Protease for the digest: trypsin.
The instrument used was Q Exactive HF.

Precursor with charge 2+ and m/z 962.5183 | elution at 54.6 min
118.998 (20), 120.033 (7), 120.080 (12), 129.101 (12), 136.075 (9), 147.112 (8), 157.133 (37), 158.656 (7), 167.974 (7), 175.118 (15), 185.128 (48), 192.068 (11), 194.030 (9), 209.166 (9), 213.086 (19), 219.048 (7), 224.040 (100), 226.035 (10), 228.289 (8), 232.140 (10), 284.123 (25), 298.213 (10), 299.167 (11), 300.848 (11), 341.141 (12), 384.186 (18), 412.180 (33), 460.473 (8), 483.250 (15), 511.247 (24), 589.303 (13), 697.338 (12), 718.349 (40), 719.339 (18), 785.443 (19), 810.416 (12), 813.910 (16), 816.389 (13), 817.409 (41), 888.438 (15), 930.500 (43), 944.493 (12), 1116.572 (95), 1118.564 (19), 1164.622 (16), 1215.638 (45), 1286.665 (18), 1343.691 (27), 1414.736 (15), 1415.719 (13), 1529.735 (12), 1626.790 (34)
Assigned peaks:
y1 175.118
y2 232.140
y5 589.303
y6 718.349
y7 817.409
y8 930.500
y9 1116.572
y10 1215.638
y11 1286.665
y12 1343.691
y13 1414.736
y14 1529.735
y15 1626.790
y15 2+ 813.910
b2 185.128
b3 298.213
a2 157.133
internal PD 213.086
internal PDA 284.123
internal PDAG 341.141
internal PDAGA 412.180
internal PDAGAV 511.247
Top candidate: ALLPDAGAVWLVEQQTGR (very high, 99%)
Formula: C86H138N24O26
Calculated mass: 1923.0214 Da
Precursor error: +0.3 ppm
Intensity explained: 59%
Backbone bonds with an ion: 14 of 17
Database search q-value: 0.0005
Precursor neutral mass: 1923.022 Da